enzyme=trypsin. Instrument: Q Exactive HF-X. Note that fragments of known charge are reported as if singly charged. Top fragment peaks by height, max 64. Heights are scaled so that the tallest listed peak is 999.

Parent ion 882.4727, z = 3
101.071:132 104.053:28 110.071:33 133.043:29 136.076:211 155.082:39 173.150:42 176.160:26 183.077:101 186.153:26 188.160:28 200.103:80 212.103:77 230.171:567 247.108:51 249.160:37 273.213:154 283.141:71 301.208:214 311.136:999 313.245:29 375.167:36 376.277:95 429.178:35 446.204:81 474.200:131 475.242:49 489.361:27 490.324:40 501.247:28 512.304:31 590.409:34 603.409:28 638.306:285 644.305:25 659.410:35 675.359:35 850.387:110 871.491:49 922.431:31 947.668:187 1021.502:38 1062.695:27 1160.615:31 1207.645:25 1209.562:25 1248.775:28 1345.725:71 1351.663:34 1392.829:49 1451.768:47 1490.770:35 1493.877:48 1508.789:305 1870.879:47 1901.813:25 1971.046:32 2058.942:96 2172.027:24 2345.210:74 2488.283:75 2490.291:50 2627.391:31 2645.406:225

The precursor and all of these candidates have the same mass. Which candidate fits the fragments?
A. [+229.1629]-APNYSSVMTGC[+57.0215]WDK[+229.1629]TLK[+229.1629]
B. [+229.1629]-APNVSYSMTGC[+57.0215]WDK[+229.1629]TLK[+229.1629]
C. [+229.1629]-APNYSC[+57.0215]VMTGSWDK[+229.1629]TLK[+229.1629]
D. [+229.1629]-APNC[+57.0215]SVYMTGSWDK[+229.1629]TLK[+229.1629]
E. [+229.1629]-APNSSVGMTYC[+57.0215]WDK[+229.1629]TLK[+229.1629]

Answer: C

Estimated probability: 99%
Peak labels:
- cleaved tag, 230.17
- precursor, 2645.41
- b1, 301.21
- Y immonium, 136.08
- y4, 947.67
- a1, 273.21
- y1, 376.28
- y16, 2345.21
- y8, 1392.83
- y9, 1493.88
- b7, 1021.50
- int PNY, 375.17
- y3, 590.41
- y13, 1971.05
- b6, 922.43
- b3, 512.30
- C(cam) immonium, 133.04
- M immonium, 104.05
- y6, 1248.78
- y5, 1062.70
- y2, 489.36